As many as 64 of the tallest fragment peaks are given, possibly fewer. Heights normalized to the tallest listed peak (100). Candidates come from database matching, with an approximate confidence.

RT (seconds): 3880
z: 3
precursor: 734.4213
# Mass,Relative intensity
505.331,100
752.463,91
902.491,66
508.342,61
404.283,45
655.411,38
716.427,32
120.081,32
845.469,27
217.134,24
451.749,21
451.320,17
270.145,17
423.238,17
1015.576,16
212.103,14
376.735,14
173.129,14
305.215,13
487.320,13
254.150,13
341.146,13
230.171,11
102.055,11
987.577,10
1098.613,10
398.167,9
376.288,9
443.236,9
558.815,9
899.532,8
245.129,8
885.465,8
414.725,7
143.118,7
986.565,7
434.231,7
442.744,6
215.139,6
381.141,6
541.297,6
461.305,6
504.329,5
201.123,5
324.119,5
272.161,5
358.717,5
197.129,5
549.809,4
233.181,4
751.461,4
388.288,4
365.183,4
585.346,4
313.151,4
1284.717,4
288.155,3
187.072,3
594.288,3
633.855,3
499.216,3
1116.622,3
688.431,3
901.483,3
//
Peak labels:
- y1+, 451.320
- y2+, 508.342
- y3+, 655.411
- y4+, 752.463
- y4++, 376.735
- y5+, 899.532
- y6+, 986.565
- b1+, 404.283
- b2+, 505.331
- b4+, 716.427
- b5+, 845.469
- b6+, 902.491
- b7+, 1015.576
- b8+, 1116.622
- b2-H2O+, 487.320
- b6-NH3+, 885.465
- b8-H2O+, 1098.613
- b10-H2O+, 1284.717
- a1+, 376.288
- a4+, 688.431
- a7+, 987.577
- internal-TV-CO, 173.129
- internal-EG, 187.072
- internal-LT-H2O, 197.129
- internal-TV, 201.123
- internal-PN, 212.103
- internal-LT, 215.139
- internal-FP-CO, 217.134
- internal-FP, 245.129
- internal-GLT-H2O, 254.150
- internal-TVS-H2O, 270.145
- internal-GLT, 272.161
- internal-TVS, 288.155
- internal-TPN, 313.151
- internal-PNE, 341.146
- internal-PNEG, 398.167
- E immonium, 102.055
- F immonium, 120.081
- cleaved tag, 305.215
Best match: [TMTpro]-VTPNEGLTVSFPFGK[TMTpro]
Match confidence: firm, 99%
Mass error: +1.4 ppm; Explained intensity: 83%; Backbone bonds with an ion: 13 of 14; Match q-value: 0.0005; Species: Homo sapiens; Observed mass: 2200.242 Da; Residues the ladder does not order: P3-N4

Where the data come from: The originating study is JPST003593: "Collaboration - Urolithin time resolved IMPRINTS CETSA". This sample is of Homo sapiens origin. Sample conditions: strain: HEK293; material: cells; fraction: 18. Peptides were generated by digestion with trypsin. Mass spectrometer Q Exactive, fragmentation HCD.